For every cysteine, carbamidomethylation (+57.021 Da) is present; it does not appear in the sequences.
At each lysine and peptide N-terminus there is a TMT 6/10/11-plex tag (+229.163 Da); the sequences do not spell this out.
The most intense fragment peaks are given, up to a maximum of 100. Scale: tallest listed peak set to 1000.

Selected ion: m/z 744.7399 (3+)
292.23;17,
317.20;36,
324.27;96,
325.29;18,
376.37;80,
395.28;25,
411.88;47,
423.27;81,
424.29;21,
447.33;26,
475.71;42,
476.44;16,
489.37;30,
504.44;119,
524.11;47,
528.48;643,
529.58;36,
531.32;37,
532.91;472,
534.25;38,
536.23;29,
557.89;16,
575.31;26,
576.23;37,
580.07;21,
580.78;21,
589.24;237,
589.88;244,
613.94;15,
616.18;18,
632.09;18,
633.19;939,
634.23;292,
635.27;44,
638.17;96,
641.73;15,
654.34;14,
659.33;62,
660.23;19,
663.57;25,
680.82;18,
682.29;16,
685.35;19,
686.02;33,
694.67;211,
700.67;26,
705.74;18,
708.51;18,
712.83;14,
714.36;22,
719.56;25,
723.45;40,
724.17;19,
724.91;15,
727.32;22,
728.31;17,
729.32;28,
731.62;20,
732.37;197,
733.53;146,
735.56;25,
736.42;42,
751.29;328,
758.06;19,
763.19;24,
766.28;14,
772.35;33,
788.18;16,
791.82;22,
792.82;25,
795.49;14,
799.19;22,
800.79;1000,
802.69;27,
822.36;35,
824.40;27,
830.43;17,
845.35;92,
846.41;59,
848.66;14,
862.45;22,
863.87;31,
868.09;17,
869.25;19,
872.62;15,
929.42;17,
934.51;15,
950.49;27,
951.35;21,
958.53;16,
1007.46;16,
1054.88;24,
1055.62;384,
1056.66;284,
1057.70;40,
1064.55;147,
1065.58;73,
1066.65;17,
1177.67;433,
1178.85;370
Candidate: TTVQYQGGLPLLVPCSNR (confidence 99%)
Modified residues: only the fixed ones
Chemical formula: C95[13C]4H163N26[15N]O29S
Error: +1.9 ppm
Explained intensity: 76%
Cleavages seen: 13 of 17
From protein: E3 ubiquitin-protein ligase HERC2 (PAPYR_6903, A0ABQ8UH86)
Location: 3855-3872
Species: Paratrimastix pyriformis
Precursor neutral mass: 2231.198 Da
Order not shown by the fragments: T1-V3, S16-R18
Fragment annotation: 800.79 -> b13^2, 633.19 -> y5, 528.48 -> y9^2, 532.91 -> b8^2, 1177.67 -> b9, 1055.62 -> y9, 1178.85 -> b9 iso1, 751.29 -> b12^2, 634.23 -> y5 iso1, 1056.66 -> y9 iso1, 589.24 -> b9^2, 694.67 -> b11^2, 732.37 -> y6, 1064.55 -> b8, 504.44 -> b7^2, 638.17 -> b10^2, 845.35 -> y7, 423.27 -> y7^2, 376.37 -> y3, 1065.58 -> b8 iso1, 659.33 -> b4, 846.41 -> y7 iso1, 531.32 -> b3, 822.36 -> b5, 536.23 -> y4, 950.49 -> b6, 714.36 -> y6-H2O, 951.35 -> b6 iso1, 660.23 -> b4 iso1

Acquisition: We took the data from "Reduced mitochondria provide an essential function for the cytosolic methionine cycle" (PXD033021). The sample originates from Paratrimastix pyriformis. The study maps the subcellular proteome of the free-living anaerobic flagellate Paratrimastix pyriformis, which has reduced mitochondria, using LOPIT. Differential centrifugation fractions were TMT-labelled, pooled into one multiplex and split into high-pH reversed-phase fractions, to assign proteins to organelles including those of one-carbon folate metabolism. Conditions of this sample: material: cells; tmt channels: differential centrifugation subcellular fractions (LOPIT). The digestion used trypsin. The spectra come from Orbitrap Fusion, and fragmentation was by CID. Fragment tolerance: 0.5 m/z.